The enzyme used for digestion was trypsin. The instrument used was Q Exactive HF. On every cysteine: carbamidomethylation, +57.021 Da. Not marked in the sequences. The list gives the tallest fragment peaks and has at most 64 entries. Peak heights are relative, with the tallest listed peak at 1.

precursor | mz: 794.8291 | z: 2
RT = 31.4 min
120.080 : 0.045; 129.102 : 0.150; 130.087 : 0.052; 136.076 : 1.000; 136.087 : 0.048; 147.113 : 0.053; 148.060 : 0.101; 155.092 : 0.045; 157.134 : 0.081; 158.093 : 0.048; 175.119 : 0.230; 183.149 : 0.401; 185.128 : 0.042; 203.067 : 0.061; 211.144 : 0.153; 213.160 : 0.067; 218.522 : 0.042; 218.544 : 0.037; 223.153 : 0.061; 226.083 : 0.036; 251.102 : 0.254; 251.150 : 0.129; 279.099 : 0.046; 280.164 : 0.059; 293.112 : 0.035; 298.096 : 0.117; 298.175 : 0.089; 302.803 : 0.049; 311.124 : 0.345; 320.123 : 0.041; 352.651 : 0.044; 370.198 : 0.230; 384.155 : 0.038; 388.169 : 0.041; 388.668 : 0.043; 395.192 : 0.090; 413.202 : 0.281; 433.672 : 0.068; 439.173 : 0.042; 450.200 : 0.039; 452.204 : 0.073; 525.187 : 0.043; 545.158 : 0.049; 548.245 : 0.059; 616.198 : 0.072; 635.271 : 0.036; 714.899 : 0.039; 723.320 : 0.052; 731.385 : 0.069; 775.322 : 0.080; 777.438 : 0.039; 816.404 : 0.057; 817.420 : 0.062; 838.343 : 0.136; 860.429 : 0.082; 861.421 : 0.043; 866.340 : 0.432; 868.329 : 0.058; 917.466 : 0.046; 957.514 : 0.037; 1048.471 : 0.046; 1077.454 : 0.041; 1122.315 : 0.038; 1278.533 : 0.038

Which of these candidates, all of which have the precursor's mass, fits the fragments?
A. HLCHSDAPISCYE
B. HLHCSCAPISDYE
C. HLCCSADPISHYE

The peptide is HLHCSCAPISDYE (B). b and y ions matched in the spectrum: 6 for A, 9 for B and 4 for C.

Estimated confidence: 99%
Marked peaks:
136.08: Imm-Y
148.06: y1
223.15: a2
251.15: b2
280.16: internal PIS-H2O
293.11: y2-H2O
298.18: internal PIS
311.12: y2
370.20: b3-H2O
413.20: internal PISD
433.67: b7++
545.16: internal HCSC
548.25: b4
635.27: b5
723.32: y6
838.34: a7
866.34: b7
1278.53: b11